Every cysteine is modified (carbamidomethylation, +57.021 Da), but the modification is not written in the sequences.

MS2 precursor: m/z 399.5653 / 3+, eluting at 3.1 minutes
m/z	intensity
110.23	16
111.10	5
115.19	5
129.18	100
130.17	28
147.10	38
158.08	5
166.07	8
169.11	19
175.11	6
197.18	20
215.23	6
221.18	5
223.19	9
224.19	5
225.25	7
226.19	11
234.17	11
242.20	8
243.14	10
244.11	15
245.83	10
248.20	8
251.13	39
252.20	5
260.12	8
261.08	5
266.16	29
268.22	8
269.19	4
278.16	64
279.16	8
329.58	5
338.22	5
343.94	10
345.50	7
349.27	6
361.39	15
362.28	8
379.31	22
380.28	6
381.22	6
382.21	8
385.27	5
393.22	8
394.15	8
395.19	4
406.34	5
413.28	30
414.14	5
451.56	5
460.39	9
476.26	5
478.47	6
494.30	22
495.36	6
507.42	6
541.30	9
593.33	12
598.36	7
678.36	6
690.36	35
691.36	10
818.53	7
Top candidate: KLHKPVTDMK
Probability: 0.99
Modified residues: none; Chemical formula: C53H93N15O14S; Calculated mass: 1195.6747 Da; Error: -0.5 ppm; Share of listed intensity explained: 50%; Backbone bonds with an ion: 8 of 9; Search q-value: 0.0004; Source protein: Nebulin (NEB, P20929); Residues: 7539-7548; Taxon: Homo sapiens; Order taken from the database: K1-L2
Fragment annotation: Imm-H (110.23), y1-H2O (129.18), y1 (147.10), y3²⁺ (197.18), b2-NH3 (225.25), b2 (242.20), y2-H2O (260.12), y2 (278.16), b3 (379.31), b3 13C (380.28), y3 (393.22), b8²⁺ (460.39), y4-H2O (476.26), y8²⁺ (478.47), y4 (494.30), y4 13C (495.36), b4 (507.42), y5 (593.33), y6 (690.36), y6 13C (691.36), y7 (818.53)

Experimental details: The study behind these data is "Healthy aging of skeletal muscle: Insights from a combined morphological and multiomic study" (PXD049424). The biological source of the sample is Homo sapiens. The sample: material: skeletal muscle biopsy; clinical group: healthy (no neuromuscular disorder); extract: whole tissue protein lysate, tryptic digest. Digest: trypsin. The instrument was Orbitrap Fusion Lumos, and the fragmentation method was HCD. Low-resolution MS/MS; allow 0.5 m/z on fragment masses.